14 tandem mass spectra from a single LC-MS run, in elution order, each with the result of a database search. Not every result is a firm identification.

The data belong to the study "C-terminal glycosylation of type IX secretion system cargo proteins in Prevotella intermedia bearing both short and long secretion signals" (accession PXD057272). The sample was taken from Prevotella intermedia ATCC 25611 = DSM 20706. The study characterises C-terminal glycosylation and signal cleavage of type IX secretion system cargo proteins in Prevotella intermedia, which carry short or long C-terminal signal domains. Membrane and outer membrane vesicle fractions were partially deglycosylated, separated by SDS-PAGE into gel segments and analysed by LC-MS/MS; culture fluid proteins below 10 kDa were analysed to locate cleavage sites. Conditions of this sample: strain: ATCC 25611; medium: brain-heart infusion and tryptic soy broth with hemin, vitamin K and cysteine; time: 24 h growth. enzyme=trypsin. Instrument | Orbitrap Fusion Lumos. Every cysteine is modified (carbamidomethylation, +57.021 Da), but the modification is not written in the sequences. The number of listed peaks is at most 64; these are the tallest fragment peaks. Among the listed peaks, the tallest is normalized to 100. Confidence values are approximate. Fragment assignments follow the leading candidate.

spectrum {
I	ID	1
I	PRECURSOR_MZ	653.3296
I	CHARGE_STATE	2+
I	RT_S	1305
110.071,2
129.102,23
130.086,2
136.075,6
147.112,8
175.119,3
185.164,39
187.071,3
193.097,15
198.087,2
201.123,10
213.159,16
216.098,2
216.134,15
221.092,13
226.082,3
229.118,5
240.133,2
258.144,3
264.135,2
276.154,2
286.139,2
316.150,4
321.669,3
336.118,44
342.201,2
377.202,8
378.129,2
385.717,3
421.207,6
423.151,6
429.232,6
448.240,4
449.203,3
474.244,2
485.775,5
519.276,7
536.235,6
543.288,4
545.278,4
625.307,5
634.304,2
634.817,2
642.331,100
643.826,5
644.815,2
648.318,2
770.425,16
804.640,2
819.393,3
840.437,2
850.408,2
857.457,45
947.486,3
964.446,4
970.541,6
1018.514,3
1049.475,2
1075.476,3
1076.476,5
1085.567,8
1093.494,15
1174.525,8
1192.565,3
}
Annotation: none made
First choice: unidentified

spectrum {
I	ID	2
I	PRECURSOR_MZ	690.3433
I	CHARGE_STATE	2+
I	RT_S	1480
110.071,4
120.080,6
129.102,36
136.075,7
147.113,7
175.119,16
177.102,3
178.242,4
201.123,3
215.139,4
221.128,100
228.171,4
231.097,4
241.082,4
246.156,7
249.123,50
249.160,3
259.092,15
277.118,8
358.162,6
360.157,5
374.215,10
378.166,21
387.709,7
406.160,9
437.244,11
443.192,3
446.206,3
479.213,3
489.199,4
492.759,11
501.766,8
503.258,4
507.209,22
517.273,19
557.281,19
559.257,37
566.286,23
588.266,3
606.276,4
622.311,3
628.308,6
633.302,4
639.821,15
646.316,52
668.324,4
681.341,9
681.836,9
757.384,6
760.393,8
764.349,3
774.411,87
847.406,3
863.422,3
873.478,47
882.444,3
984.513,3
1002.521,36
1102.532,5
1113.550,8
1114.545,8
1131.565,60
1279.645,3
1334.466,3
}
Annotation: {"y(1)+ +R": 175.119, "y(2)+ +A": 246.156, "y(3)+ +Q": 374.215, "y(4)+ +E[Methyl]": 517.273, "y(5)+ +E": 646.316, "y(6)+ +K": 774.411, "y(6)++": 387.709, "y(7)+ +V": 873.478, "y(7)++": 437.244, "y(8)+ +E": 1002.521, "y(8)++": 501.766, "y(9)+ +E": 1131.565, "y(9)++": 566.286, "y(10)++ +F": 639.821, "b(2)+ +TF": 249.123, "b(3)+ +E": 378.166, "b(4)+ +E": 507.209, "b(5)+ +V": 606.276, "b(7)+ +KE": 863.422, "y(5)-H2O+": 628.308, "y(6)-NH3+": 757.384, "y(8)-H2O+": 984.513, "y(8)-H2O++": 492.759, "y(9)-H2O+": 1113.550, "y(9)-NH3+": 1114.545, "y(9)-H2O++": 557.281, "b(3)-H2O+": 360.157, "b(4)-H2O+": 489.199, "b(5)-H2O+": 588.266, "b(9)-NH3++": 559.257, "a(2)+": 221.128, "a(4)+": 479.213, "parent-H2O++": 681.341, "parent-NH3++": 681.836, "internal-VK": 228.171, "internal-EE-CO": 231.097, "internal-EE-H2O": 241.082, "internal-EE": 259.092, "internal-FE": 277.118, "internal-EEV": 358.162, "internal-FEE": 406.160, "imm F": 120.080}
First choice: TFEEVKEE[Methyl]QAR (probable, 85%) / TFEEVKE[Methyl]EQAR (outside chance, 5%)
The peaks do not settle the modification site.
Modified residues: methylation on E8
Chemical formula: C59H94N16O22
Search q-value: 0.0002
Stretches of unproven order: none

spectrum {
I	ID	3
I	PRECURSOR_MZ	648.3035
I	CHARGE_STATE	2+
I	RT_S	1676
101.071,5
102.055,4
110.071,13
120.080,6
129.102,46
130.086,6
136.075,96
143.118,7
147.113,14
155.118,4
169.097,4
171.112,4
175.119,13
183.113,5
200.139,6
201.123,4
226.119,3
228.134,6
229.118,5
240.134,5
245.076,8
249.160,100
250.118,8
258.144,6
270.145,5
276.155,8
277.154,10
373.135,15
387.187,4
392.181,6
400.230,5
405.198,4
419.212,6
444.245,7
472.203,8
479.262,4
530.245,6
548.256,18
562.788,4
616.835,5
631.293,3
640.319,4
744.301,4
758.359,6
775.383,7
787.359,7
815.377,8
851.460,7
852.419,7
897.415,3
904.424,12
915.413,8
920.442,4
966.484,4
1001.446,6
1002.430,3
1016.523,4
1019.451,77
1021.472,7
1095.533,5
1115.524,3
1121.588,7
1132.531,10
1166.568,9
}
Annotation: {"y(1)+ +K": 147.113, "y(2)+ +E": 276.155, "y(3)+ +E": 405.198, "y(4)+ +E[Methyl]": 548.256, "y(6)+ +QV": 775.383, "y(7)+ +E": 904.424, "y(8)+ +D": 1019.451, "y(9)+ +I": 1132.531, "b(2)+ +YI": 277.154, "b(3)+ +D": 392.181, "y(1)-H2O+": 129.102, "y(1)-NH3+": 130.086, "y(2)-H2O+": 258.144, "y(3)-H2O+": 387.187, "y(4)-H2O+": 530.245, "y(6)-NH3+": 758.359, "y(8)-H2O+": 1001.446, "a(2)+": 249.160, "internal-QV-CO": 200.139, "internal-ID-CO": 201.123, "internal-QV": 228.134, "internal-ID": 229.118, "internal-DE": 245.076, "internal-DEQ": 373.135, "internal-DEQV": 472.203, "imm Q": 101.071, "imm E": 102.055, "imm Y": 136.075}
First choice: YIDEQVE[Methyl]EEK (favoured, 75%) / YIDEQVEE[Methyl]EK (outside chance, 10%)
The peaks do not settle the modification site.

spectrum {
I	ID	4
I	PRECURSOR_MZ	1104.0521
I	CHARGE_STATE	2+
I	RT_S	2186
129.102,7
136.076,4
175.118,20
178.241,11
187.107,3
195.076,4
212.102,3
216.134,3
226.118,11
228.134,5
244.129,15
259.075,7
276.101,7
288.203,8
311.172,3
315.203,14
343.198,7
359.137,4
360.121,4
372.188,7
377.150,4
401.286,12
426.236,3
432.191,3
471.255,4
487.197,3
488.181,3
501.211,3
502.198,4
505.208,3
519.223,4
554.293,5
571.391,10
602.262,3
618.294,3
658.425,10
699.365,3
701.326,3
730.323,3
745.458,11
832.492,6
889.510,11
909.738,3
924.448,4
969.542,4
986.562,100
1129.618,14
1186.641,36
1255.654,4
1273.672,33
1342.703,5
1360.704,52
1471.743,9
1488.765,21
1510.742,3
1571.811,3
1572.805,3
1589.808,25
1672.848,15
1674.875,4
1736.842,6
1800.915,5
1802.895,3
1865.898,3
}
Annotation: none made
First choice: not identified

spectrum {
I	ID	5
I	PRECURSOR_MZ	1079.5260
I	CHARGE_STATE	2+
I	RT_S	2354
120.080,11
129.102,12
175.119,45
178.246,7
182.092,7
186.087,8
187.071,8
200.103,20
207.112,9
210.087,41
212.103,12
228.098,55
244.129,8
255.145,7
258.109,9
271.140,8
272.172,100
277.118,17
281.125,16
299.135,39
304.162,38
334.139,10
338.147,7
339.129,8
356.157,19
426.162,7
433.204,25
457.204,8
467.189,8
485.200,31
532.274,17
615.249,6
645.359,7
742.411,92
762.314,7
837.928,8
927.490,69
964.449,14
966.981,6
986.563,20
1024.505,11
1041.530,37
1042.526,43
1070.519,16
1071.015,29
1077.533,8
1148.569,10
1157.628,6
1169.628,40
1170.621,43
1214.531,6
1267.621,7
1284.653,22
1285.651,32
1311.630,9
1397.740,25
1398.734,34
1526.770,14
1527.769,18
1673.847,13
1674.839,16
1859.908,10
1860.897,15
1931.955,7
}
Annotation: {"y(1)+ +R": 175.119, "y(2)+ +E": 304.162, "y(3)+ +E": 433.204, "y(4)+ +V": 532.274, "y(5)+ +I": 645.359, "y(6)+ +P": 742.411, "y(8)+ +GQ": 927.490, "y(9)+ +N": 1041.530, "y(10)+ +K": 1169.628, "y(11)+ +D": 1284.653, "y(12)+ +L": 1397.740, "y(13)+ +E": 1526.770, "y(14)+ +F": 1673.847, "y(16)+ +GE": 1859.908, "b(2)+ +[Acetyl]-NA": 228.098, "b(3)+ +A": 299.135, "b(4)+ +G": 356.157, "b(5)+ +E": 485.200, "y(9)-NH3+": 1024.505, "y(11)-NH3+": 1267.621, "b(2)-H2O+": 210.087, "b(3)-H2O+": 281.125, "b(4)-H2O+": 338.147, "b(4)-NH3+": 339.129, "b(5)-H2O+": 467.189, "b(11)-NH3+": 1214.531, "a(2)+": 200.103, "a(3)+": 271.140, "a(5)+": 457.204, "parent-H2O++": 1070.519, "parent-NH3++": 1071.015, "internal-GQ": 186.087, "internal-GE": 187.071, "internal-DK": 244.129, "internal-AGE": 258.109, "internal-EF": 277.118, "internal-GEF": 334.139, "imm F": 120.080, "y(9)+ isotope": 1042.526, "y(11)+ isotope": 1285.651, "y(12)+ isotope": 1398.734, "y(13)+ isotope": 1527.769, "y(14)+ isotope": 1674.839, "y(16)+ isotope": 1860.897}
First choice: [Acetyl]-NAAGEFELDKNGQPIVEER (probable, 85%) / none of these (outside chance, 15%)
Modified residues: acetylation on the N-terminus
Chemical formula: C92H144N26O34
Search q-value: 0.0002
Stretches of unproven order: N1-A2, G12-Q13

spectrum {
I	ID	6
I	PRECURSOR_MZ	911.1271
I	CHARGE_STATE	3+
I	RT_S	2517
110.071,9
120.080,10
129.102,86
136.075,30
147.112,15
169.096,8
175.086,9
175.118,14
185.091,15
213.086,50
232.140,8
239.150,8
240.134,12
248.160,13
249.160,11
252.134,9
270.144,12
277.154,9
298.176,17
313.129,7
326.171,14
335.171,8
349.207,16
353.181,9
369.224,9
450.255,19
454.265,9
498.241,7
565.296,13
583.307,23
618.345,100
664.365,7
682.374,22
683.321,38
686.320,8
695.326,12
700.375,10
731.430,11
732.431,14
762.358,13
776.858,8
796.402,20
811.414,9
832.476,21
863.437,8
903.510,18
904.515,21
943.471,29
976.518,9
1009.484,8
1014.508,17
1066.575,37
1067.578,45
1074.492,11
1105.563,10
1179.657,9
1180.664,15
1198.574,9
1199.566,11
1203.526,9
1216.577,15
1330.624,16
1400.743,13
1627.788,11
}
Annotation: {"y(1)+ +K": 147.112, "y(2)+ +T": 248.160, "y(3)+ +T": 349.207, "y(4)+ +T": 450.255, "y(6)+ +PA": 618.345, "y(7)+ +L": 731.430, "y(8)+ +T": 832.476, "y(9)+ +A": 903.510, "y(10)+ +Y": 1066.575, "y(11)+ +I": 1179.657, "y(13)++ +GY": 700.375, "y(21)+++": 811.414, "b(12)++": 695.326, "b(13)++ +Y": 776.858, "y(1)-H2O+": 129.102, "b(5)-H2O++": 277.154, "b(7)-NH3+": 796.402, "b(12)-H2O++": 686.320, "internal-PAT-H2O": 252.134, "internal-PAT": 270.144, "imm Y": 136.075, "y(10)+ isotope": 1067.578}
First choice: EGLKE[Methyl]VE[Methyl]M[Oxidation]DEKGYIYATLPATTTK (outside chance, 15%) / E[Methyl]GLKE[Methyl]VEM[Oxidation]DEKGYIYATLPATTTK (outside chance, 15%) / E[Methyl]GLKEVE[Methyl]M[Oxidation]DEKGYIYATLPATTTK (outside chance, 15%) / EGLKE[Methyl]VEM[Oxidation]DE[Methyl]KGYIYATLPATTTK (outside chance, 10%) / none of these (uncertain, 45%)
The peaks do not settle the modification site.

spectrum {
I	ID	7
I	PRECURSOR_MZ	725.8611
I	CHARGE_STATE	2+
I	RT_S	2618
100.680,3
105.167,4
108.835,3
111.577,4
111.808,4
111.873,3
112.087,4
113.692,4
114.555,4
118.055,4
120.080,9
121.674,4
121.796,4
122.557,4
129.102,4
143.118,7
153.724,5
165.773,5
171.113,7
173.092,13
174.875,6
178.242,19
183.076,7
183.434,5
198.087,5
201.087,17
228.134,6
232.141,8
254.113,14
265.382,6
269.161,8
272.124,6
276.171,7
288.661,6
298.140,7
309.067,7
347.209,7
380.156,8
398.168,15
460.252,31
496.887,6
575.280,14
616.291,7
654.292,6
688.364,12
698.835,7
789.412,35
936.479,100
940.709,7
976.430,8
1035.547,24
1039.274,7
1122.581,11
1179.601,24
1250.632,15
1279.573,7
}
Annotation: {"y(2)+ +GR": 232.141, "y(5)+ +D[Methyl]AE[Methyl]": 575.280, "y(6)+ +L": 688.364, "y(7)+ +T": 789.412, "y(8)+ +F": 936.479, "y(9)+ +V": 1035.547, "y(10)+ +S": 1122.581, "y(11)+ +G": 1179.601, "y(12)+ +A": 1250.632, "b(2)+ +EA": 201.087, "b(3)+ +A": 272.124, "b(2)-H2O+": 183.076, "b(3)-H2O+": 254.113, "b(5)-H2O+": 398.168, "a(2)+": 173.092, "imm R-NH3": 112.087, "imm F": 120.080}
First choice: EAAGSVFTLD[Methyl]AE[Methyl]GR (favoured, 80%) / EAAGSVFTLDAE[Methyl]GR[Methyl] (outside chance, 5%)
The peaks do not settle the modification site.

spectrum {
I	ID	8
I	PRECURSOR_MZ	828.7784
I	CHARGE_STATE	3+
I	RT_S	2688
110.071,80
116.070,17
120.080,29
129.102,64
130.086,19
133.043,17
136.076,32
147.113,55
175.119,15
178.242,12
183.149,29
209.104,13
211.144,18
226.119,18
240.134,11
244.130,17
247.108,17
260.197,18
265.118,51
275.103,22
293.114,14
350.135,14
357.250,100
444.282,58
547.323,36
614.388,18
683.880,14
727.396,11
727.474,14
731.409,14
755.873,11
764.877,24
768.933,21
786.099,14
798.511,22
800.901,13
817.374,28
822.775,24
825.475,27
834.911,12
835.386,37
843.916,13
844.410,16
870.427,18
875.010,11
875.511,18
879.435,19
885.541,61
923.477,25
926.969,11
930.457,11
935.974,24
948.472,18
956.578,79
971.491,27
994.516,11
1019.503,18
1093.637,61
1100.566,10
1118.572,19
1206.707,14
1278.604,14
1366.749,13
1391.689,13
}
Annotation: {"y(1)+ +K": 147.113, "y(2)+ +L": 260.197, "y(3)+ +P": 357.250, "y(4)+ +S": 444.282, "y(6)+ +AV": 614.388, "y(7)+ +L": 727.474, "y(8)+ +A": 798.511, "y(9)+ +S": 885.541, "y(10)+ +A": 956.578, "y(11)+ +H": 1093.637, "y(11)++": 547.323, "y(13)+ +CI": 1366.749, "y(13)++": 683.880, "y(15)++ +AV": 768.933, "y(16)++ +I": 825.475, "y(17)++ +V": 875.010, "y(21)+++": 731.409, "b(2)+ +EY": 293.114, "b(3)+ +G": 350.135, "b(7)+": 835.386, "b(8)+ +I": 948.472, "b(9)+ +A": 1019.503, "b(10)+ +V": 1118.572, "b(11)+ +C": 1278.604, "b(12)+ +I": 1391.689, "b(13)++ +H": 764.877, "b(15)++ +AS": 843.916, "b(16)++ +A": 879.435, "b(17)++ +L": 935.974, "b(18)++ +A": 971.491, "y(1)-H2O+": 129.102, "y(1)-NH3+": 130.086, "b(2)-H2O+": 275.103, "b(7)-H2O+": 817.374, "b(8)-H2O+": 930.457, "b(10)-H2O+": 1100.566, "b(13)-H2O++": 755.873, "b(15)-H2O++": 834.911, "b(16)-H2O++": 870.427, "b(17)-H2O++": 926.969, "a(2)+": 265.118, "parent-H2O+++": 822.775, "internal-PL-CO": 183.149, "internal-HA": 209.104, "internal-PL": 211.144, "internal-DK": 244.130, "imm H": 110.071, "imm C(cam)": 133.043, "imm Y": 136.076, "b(15)++ isotope": 844.410, "y(17)++ isotope": 875.511}
First choice: EYGE[Methyl]DKVIAVCIHASALAVSPLK (favoured, 70%) / EYGED[Methyl]KVIAVCIHASALAVSPLK (outside chance, 15%) / none of these (outside chance, 15%)
The peaks do not settle the modification site.

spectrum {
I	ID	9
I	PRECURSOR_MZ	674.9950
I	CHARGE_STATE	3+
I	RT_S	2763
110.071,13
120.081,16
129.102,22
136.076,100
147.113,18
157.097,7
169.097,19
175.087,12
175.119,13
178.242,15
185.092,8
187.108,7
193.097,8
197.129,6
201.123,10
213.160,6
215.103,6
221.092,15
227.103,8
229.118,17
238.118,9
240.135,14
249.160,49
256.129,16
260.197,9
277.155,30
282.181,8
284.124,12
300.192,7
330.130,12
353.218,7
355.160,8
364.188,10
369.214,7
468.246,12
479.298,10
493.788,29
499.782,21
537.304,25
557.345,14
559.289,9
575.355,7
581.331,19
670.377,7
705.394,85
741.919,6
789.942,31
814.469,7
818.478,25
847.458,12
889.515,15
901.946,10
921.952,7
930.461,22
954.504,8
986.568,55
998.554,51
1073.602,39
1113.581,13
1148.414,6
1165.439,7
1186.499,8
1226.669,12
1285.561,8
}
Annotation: {"y(1)+ +K": 147.113, "y(2)+ +L": 260.197, "y(4)+ +W[Oxidation]L": 575.355, "y(15)++": 901.946, "y(16)++ +G": 930.461, "b(2)+ +YG": 221.092, "b(10)+": 1165.439, "y(1)-H2O+": 129.102, "y(4)-H2O+": 557.345, "y(16)-NH3++": 921.952, "b(10)-NH3+": 1148.414, "a(2)+": 193.097, "imm Y": 136.076}
First choice: YGNDDERADEIAVW[Oxidation]LLK (uncertain, 40%) / none of these (uncertain, 60%)

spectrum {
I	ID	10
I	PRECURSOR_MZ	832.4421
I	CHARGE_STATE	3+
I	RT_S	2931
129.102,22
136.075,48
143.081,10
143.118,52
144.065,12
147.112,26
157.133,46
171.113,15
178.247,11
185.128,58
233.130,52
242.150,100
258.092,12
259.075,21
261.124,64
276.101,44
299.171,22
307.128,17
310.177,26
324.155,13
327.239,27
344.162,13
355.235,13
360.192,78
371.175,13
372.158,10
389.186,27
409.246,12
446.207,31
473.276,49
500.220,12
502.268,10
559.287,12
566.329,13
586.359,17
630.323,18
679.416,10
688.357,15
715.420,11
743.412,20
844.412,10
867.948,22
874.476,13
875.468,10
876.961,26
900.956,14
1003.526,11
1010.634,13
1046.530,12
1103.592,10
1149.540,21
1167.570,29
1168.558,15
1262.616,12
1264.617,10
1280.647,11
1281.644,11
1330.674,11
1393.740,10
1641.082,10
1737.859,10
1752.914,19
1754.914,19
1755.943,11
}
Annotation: none made
First choice: unknown

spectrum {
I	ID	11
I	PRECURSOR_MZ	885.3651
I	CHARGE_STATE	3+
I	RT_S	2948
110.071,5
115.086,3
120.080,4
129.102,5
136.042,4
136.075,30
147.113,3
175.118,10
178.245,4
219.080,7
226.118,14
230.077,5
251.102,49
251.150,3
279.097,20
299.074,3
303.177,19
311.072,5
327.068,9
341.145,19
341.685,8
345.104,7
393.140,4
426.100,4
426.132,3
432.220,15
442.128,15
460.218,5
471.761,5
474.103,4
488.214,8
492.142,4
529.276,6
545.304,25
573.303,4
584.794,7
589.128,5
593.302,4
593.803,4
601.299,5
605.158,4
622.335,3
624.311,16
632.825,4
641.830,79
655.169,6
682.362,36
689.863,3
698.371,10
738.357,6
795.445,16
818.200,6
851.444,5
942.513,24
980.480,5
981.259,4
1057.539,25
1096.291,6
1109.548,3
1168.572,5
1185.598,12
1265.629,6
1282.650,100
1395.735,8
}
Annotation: {"y(1)+ +R": 175.118, "y(2)+ +Q": 303.177, "y(3)+ +E": 432.220, "y(4)+ +L": 545.304, "y(5)+ +H": 682.362, "y(5)++": 341.685, "y(6)+ +L": 795.445, "y(7)+ +F": 942.513, "y(7)++": 471.761, "y(8)+ +D": 1057.539, "y(8)++": 529.276, "y(9)+ +Q": 1185.598, "y(9)++": 593.302, "y(10)+ +P": 1282.650, "y(10)++": 641.830, "y(11)+ +L": 1395.735, "y(11)++": 698.371, "b(2)+ +DY": 279.097, "y(9)-NH3+": 1168.572, "y(9)-NH3++": 584.794, "y(10)-NH3+": 1265.629, "y(10)-H2O++": 632.825, "y(11)-NH3++": 689.863, "a(2)+": 251.102, "internal-PQ": 226.118, "internal-DN": 230.077, "internal-LH": 251.150, "internal-PQD": 341.145, "internal-DND": 345.104, "internal-PQDF": 488.214, "internal-PQDFL": 601.299, "internal-PQDFLH": 738.357, "imm H": 110.071, "imm F": 120.080, "imm Y": 136.075, "y(9)++ isotope": 593.803}
First choice: DYMMMDNDY[Phospho]LPQDFLHLEQR (outside chance, 25%) / DY[Phospho]MMMDNDYLPQDFLHLEQR (outside chance, 10%) / none of these (favoured, 65%)
The peaks do not settle the modification site.

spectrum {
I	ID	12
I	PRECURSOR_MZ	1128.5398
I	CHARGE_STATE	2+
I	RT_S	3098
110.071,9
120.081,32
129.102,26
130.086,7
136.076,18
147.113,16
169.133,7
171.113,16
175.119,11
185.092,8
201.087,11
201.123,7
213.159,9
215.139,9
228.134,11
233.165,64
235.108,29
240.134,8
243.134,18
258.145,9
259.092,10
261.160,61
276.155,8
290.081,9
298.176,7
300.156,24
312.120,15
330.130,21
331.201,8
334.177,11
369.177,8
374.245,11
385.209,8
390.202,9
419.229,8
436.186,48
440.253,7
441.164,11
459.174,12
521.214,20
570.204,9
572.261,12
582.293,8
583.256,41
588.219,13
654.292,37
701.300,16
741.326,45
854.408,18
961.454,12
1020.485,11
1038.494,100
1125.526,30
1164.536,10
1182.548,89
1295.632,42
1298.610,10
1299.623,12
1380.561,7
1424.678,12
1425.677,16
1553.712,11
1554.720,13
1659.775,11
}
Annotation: {"y(1)+ +K": 147.113, "y(2)+ +E": 276.155, "y(3)+ +C": 436.186, "y(4)+ +F": 583.256, "y(5)+ +A": 654.292, "y(6)+ +S": 741.326, "y(7)+ +L": 854.408, "y(9)+ +PS": 1038.494, "y(10)+ +S": 1125.526, "y(11)+ +G": 1182.548, "y(12)+ +I": 1295.632, "y(13)+ +E": 1424.678, "y(14)+ +E": 1553.712, "b(2)+ +FI": 261.160, "b(3)+ +L": 374.245, "b(8)+": 961.454, "y(1)-H2O+": 129.102, "y(1)-NH3+": 130.086, "y(2)-H2O+": 258.145, "y(9)-H2O+": 1020.485, "y(11)-H2O+": 1164.536, "a(2)+": 233.165, "internal-IG": 171.113, "internal-SP": 185.092, "internal-GE[Methyl]": 201.087, "internal-SL": 201.123, "internal-LE-CO": 215.139, "internal-LE": 243.134, "internal-EE": 259.092, "internal-CE": 290.081, "internal-PSL": 298.176, "internal-LEG": 300.156, "internal-EGE[Methyl]-H2O": 312.120, "internal-EGE[Methyl]": 330.130, "internal-SPSL": 385.209, "internal-LSAF": 419.229, "internal-EGE[Methyl]E": 459.174, "imm F": 120.081, "y(13)+ isotope": 1425.677, "y(14)+ isotope": 1554.720}
First choice: FILEGE[Methyl]EEIGSPSLSAFCEK (uncertain, 40%) / FILE[Methyl]GEEEIGSPSLSAFCEK (uncertain, 40%) / none of these (outside chance, 20%)
The peaks do not settle the modification site.

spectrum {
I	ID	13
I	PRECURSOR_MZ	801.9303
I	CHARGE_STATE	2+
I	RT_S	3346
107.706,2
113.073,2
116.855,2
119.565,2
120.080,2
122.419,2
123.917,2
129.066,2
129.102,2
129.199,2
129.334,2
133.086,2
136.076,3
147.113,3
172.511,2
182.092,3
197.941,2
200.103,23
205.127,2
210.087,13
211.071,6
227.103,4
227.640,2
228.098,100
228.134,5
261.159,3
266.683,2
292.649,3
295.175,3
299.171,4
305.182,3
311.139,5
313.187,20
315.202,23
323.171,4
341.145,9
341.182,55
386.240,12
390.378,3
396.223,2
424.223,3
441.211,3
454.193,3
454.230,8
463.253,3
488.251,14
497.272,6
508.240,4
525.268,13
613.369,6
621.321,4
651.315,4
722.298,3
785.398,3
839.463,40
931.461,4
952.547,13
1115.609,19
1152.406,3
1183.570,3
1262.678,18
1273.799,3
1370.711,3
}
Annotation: {"y(1)+ +K": 147.113, "y(3)+ +PA": 315.202, "y(4)+ +A": 386.240, "y(6)+ +NL": 613.369, "y(8)+ +PE": 839.463, "y(9)+ +L": 952.547, "y(10)+ +Y": 1115.609, "y(11)+ +F": 1262.678, "b(2)+ +[Acetyl]-NA": 228.098, "b(3)+ +L": 341.182, "b(4)+ +F": 488.251, "b(5)+ +Y": 651.315, "y(1)-H2O+": 129.102, "b(2)-H2O+": 210.087, "b(2)-NH3+": 211.071, "b(3)-H2O+": 323.171, "a(1)+": 129.066, "a(2)+": 200.103, "a(3)+": 313.187, "internal-PE": 227.103, "internal-NL": 228.134, "internal-LF": 261.159, "internal-NLA": 299.171, "internal-FY": 311.139, "internal-PEN": 341.145, "internal-NLAP": 396.223, "internal-LFY": 424.223, "internal-LPEN": 454.230, "internal-PENLA": 525.268, "imm F": 120.080, "imm Y": 136.076}
First choice: [Acetyl]-NALFYLPENLAPAK (probable, 85%) / none of these (outside chance, 15%)
Modified residues: acetylation on the N-terminus
Chemical formula: C76H115N17O21
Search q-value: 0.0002
Stretches of unproven order: N1-A2, P7-E8, N9-L10, P12-A13

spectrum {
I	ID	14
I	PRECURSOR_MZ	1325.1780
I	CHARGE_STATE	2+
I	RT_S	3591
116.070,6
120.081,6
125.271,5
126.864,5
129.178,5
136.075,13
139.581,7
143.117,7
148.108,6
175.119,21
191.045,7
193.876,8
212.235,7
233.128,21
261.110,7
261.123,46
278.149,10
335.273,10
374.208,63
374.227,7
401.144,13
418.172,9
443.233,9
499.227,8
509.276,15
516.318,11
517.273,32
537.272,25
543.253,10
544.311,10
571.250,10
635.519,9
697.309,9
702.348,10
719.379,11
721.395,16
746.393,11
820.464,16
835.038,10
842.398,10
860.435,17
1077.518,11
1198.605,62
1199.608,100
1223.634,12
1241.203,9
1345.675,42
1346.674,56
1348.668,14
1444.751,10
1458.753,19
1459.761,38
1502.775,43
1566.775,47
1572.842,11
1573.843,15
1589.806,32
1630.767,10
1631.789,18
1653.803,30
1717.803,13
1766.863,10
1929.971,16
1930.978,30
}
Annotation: {"y(1)+ +R": 175.119, "y(4)+ +QVD": 517.273, "y(7)+ +N[Deamidated]ID": 860.435, "y(10)+ +PEI": 1199.608, "y(11)+ +F": 1346.674, "y(12)+ +I": 1459.761, "y(13)+ +I": 1572.842, "y(16)+ +TEQ": 1930.978, "b(7)+": 719.379, "b(10)+ +TEQ": 1077.518, "y(7)-H2O+": 842.398, "b(4)-H2O+": 418.172, "b(7)-NH3+": 702.348, "imm F": 120.081, "imm Y": 136.075, "y(13)+ isotope": 1573.843}
First choice: GNYTLGITEQIIFPEIN[Deamidated]IDQVDR (favoured, 70%) / none of these (outside chance, 30%)